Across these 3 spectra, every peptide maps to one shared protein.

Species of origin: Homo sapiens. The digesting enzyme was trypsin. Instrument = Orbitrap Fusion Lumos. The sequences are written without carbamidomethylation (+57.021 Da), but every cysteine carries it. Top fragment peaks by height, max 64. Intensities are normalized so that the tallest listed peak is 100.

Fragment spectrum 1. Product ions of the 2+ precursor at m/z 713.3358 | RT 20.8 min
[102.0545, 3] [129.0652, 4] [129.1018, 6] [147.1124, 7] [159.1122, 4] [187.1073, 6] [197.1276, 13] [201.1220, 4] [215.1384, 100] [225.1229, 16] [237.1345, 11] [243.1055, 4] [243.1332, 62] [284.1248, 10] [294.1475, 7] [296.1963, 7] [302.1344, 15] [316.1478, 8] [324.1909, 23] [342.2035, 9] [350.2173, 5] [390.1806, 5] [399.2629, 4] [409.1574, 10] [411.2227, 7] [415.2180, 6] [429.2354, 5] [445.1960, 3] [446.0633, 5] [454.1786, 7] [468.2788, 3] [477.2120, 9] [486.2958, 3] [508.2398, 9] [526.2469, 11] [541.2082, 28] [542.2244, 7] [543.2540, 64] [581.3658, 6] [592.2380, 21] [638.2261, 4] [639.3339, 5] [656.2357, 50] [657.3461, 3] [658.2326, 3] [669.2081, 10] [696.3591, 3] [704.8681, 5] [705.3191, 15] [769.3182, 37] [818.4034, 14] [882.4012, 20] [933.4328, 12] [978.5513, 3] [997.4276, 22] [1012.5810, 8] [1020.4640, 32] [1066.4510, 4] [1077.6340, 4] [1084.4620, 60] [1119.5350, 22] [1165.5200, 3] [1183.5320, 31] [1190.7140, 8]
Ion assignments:
147.1124 y1 +K
294.1475 y2 +M(ox)
454.1786 y3 +C
541.2082 y4 +S
656.2357 y5 +D
769.3182 y6 +I
882.4012 y7 +L
997.4276 y8 +D
1084.4620 y9 +S
1183.5320 y10 +V
243.1332 b2 +EI
342.2035 b3 +V
429.2354 b4 +S
657.3461 b6 +DL
129.1018 y1-H2O
390.1806 y3-CH4SO
477.2120 y4-CH4SO
592.2380 y5-CH4SO
638.2261 y5-H2O
705.3191 y6-CH4SO
818.4034 y7-CH4SO
933.4328 y8-CH4SO
1020.4640 y9-CH4SO
1066.4510 y9-H2O
1119.5350 y10-CH4SO
1165.5200 y10-H2O
225.1229 b2-H2O
324.1909 b3-H2O
411.2227 b4-H2O
526.2469 b5-H2O
639.3339 b6-H2O
102.0545 a1
215.1384 a2
159.1122 int. VS-CO
187.1073 int. VS
284.1248 int. VSD-H2O
302.1344 int. VSD
316.1478 int. SDL
415.2180 int. IVSD
Call: EIVSDLIDSCM(ox)K (99%)

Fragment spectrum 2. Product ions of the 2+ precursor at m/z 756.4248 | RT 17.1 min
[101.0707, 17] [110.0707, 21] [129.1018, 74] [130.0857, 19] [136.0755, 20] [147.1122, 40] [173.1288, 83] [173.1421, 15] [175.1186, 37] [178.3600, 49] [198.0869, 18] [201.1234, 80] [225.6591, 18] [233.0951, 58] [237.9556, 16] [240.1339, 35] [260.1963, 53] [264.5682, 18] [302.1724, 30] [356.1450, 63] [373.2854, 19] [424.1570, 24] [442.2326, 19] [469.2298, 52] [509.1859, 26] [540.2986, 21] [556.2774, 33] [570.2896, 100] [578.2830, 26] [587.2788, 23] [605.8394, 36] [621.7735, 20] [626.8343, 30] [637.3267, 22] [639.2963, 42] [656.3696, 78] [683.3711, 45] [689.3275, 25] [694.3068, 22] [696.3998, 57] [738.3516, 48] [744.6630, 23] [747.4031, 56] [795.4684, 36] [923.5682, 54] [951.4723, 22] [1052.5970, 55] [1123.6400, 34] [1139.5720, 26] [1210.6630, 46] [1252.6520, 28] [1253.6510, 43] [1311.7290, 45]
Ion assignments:
147.1122 y1 +K
260.1963 y2 +L
373.2854 y3 +I
696.3998 y6 +GEH
795.4684 y7 +V
923.5682 y8 +K
1052.5970 y9 +E
1123.6400 y10 +A
1210.6630 y11 +S
605.8394 y11++
1311.7290 y12 +T
656.3696 y12++
201.1234 b2 +SL
302.1724 b3 +T
1139.5720 b11
570.2896 b11++
1252.6520 b12 +I
626.8343 b12++
683.3711 b13++ +L
129.1018 y1-H2O
130.0857 y1-NH3
442.2326 b5-H2O
173.1288 a2
110.0707 imm H
1253.6510 b12 13C
Call: SLTSAEKVGEHILK (99%)

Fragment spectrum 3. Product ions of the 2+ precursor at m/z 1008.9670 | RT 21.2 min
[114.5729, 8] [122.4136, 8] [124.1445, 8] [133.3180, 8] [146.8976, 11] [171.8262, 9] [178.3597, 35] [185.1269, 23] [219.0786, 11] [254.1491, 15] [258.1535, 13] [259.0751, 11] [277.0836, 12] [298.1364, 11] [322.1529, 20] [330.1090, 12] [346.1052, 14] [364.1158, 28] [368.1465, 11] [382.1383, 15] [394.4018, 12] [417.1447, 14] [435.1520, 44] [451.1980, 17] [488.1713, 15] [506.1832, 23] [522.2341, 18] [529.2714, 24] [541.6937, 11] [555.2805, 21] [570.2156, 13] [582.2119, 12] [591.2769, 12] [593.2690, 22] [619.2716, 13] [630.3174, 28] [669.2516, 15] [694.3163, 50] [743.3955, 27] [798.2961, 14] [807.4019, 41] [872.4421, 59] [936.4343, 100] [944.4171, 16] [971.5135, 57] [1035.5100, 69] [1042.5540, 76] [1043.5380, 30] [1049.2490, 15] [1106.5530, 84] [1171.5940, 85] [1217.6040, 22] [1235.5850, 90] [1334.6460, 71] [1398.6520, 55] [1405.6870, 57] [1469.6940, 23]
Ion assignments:
322.1529 y2 +M(ox)R
451.1980 y3 +E
522.2341 y4 +A
593.2690 y5 +A
694.3163 y6 +T
807.4019 y7 +L
936.4343 y8 +E
1035.5100 y9 +V
1106.5530 y10 +A
1235.5850 y11 +E
1398.6520 y12 +Y
1469.6940 y13 +A
185.1269 b2 +IA
619.2716 b6
258.1535 y2-CH4SO
529.2714 y5-CH4SO
630.3174 y6-CH4SO
872.4421 y8-CH4SO
971.5135 y9-CH4SO
1042.5540 y10-CH4SO
1171.5940 y11-CH4SO
1334.6460 y12-CH4SO
1405.6870 y13-CH4SO
254.1491 b3-H2O
591.2769 a6
219.0786 int. M(ox)A
259.0751 int. EM(ox)-H2O
277.0836 int. EM(ox)
346.1052 int. SEM(ox)-H2O
364.1158 int. SEM(ox)
435.1520 int. ASEM(ox)
Call: IASEM(ox)AYEAVELTAAEM(ox)R (99%)

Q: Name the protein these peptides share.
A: A-kinase anchor protein 4 (AKAP4, Q5JQC9).

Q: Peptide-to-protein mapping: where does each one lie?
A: IASEMAYEAVELTAAEMR (270-287), EIVSDLIDSCMK (377-388), SLTSAEKVGEHILK (489-502).

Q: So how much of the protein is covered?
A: That is 44 of 854 residues, so 5%.